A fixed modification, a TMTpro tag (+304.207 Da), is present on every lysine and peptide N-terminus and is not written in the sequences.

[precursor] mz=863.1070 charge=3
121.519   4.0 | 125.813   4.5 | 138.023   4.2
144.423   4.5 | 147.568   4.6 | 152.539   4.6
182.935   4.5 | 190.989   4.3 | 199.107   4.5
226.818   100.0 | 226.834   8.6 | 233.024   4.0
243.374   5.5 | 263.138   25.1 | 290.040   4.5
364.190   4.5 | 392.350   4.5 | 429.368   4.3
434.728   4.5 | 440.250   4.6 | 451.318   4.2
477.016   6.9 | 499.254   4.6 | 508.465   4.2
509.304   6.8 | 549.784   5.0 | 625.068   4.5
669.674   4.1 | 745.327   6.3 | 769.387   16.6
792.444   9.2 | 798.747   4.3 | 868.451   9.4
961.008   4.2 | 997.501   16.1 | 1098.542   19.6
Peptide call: GFMEVETPTLQPVYGGAAATPF
Confidence in the match: 90%
Formula: C113[13C]7H180N24[15N]2O35S
Monoisotopic mass: 2586.3001 Da
Explained intensity: 31%
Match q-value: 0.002
Protein match: Lysine--tRNA ligase (lysS, Q6MKP9)
Taxon: Bdellovibrio bacteriovorus
Precursor neutral mass: 2586.299 Da
Termini: one end was not made by the enzyme
Order not fixed by the main ion series: G1-F2, M3-E4, P8-A19, P21-F22
Annotation:
263.14 y2
364.19 y3
509.30 b2
769.39 b4
868.45 b5
997.50 b6
1098.54 b7
440.25 PTLQ internal

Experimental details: Peptides were produced with trypsin as the protease. Spectra from Orbitrap Fusion Lumos.